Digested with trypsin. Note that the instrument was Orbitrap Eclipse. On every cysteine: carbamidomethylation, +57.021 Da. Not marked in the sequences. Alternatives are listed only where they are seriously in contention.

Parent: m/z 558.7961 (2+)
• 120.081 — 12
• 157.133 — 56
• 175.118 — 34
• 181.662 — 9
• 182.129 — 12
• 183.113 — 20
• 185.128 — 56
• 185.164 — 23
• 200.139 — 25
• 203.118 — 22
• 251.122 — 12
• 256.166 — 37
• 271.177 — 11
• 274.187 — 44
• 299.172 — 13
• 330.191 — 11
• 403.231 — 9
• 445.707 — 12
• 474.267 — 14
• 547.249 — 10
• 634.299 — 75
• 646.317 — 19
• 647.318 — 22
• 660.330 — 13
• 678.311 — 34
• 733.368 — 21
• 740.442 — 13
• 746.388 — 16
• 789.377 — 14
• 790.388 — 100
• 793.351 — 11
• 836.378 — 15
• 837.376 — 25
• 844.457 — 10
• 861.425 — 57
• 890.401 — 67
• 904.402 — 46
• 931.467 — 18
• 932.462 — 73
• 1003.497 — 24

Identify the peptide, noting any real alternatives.
* LAAAGVCAEVR [very high]

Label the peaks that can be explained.
y1: 175.118
y2: 274.187
y3: 403.231
y4: 474.267
y5: 634.299
y6: 733.368
y7: 790.388
y8: 861.425
y9: 932.462
y10: 1003.497
b2: 185.128
b3: 256.166
a2: 157.133
int(AAGV): 299.172
Likely co-fragmented peptide: VLDELEGEGR, 2+, precursor 558.78. Ions: y5 547.249, y6 660.330, y7 789.377, y8 904.402